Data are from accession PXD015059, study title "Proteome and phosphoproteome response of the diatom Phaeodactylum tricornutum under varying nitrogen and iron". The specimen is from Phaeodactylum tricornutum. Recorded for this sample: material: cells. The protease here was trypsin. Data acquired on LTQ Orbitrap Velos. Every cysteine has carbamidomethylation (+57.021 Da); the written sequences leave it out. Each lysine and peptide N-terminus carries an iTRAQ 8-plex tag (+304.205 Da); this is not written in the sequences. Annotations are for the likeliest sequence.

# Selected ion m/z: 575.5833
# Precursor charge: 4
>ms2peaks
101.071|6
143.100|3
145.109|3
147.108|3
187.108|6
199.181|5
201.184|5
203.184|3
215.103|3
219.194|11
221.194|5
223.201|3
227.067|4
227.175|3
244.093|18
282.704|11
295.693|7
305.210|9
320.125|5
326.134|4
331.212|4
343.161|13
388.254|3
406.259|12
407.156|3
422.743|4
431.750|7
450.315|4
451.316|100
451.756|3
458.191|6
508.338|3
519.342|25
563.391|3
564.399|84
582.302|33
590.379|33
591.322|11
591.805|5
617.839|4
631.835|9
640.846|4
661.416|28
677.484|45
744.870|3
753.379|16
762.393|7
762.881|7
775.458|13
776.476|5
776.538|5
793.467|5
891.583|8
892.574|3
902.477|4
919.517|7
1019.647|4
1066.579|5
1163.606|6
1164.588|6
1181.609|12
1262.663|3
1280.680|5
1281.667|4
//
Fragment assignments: 101.071 = Imm-Q; 187.108 = int. DV-CO; 199.181 = int. LL-CO; 215.103 = int. DV; 227.175 = int. LL; 244.093 = int. QD; 282.704 = y2(2+); 305.210 = whole tag; 320.125 = int. GFD; 343.161 = int. DVQ; 406.259 = b1; 407.156 = int. SGFD; 451.316 = y1; 519.342 = b2; 564.399 = y2; 590.379 = b3; 661.416 = b4; 677.484 = y3; 775.458 = b5; 891.583 = y5; 902.477 = b7-NH3; 919.517 = b7; 1066.579 = b8; 1163.606 = b9-H2O; 1164.588 = b9-NH3; 1181.609 = b9; 1262.663 = b10-H2O; 1280.680 = b10
Proposed sequence: TLAANSGFDVQDVLLK, probability 99%
Elemental formula: C89[13C]14H171N25[15N]2O31 | Calculated monoisotopic mass: 2298.3045 Da | Error: -0.2 ppm